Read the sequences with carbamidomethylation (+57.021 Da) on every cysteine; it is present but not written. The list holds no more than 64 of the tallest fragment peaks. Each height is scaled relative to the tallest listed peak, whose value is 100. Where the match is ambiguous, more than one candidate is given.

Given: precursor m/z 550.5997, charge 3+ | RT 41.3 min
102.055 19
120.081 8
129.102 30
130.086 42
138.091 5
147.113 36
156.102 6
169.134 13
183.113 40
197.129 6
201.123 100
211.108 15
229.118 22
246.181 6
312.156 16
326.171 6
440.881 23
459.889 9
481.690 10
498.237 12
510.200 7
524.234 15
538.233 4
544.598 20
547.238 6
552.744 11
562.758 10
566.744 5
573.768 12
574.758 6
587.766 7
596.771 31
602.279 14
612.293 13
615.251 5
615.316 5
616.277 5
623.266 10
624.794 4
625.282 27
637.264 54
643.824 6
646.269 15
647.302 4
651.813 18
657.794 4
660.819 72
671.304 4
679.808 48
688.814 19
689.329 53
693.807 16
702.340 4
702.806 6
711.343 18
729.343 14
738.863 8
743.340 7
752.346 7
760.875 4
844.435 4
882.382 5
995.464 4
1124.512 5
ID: unassigned

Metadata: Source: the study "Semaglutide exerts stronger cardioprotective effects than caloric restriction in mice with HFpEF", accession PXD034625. The sample originates from Mus musculus. Conditions of this sample: material: blood plasma. Peptides were generated by digestion with trypsin. Fragmentation used: HCD.